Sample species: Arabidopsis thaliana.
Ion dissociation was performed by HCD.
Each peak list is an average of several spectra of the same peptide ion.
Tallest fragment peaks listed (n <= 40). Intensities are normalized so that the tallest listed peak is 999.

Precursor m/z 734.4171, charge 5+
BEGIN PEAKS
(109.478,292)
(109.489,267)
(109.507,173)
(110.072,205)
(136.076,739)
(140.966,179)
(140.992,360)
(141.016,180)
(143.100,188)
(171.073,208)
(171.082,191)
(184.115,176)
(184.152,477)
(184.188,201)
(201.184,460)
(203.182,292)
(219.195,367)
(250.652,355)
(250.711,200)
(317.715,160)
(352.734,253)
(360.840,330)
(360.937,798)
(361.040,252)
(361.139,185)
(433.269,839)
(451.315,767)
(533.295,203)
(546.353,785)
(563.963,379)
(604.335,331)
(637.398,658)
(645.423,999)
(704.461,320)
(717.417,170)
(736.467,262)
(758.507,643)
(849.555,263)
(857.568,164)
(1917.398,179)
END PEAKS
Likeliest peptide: [+304.2054]-QIVLVGSMGGTNINHPLNSIGNANILVWK[+304.2054] (probable)
Modifications: an iTRAQ 8-plex tag on the N-terminus and an iTRAQ 8-plex tag on K29 | Molecular formula: C150[13C]14H271N45[15N]2O45S | Theoretical neutral mass: 3667.0493 Da | Share of listed intensity explained: 39% | Bonds covered: 9 of 28 | Order taken from the database: G6-I25
Peak assignments:
110.072 → immonium H
433.269 → b1
451.315 → y1
546.353 → b2
637.398 → y2
645.423 → b3
736.467 → y3
758.507 → b4
849.555 → y4
857.568 → b5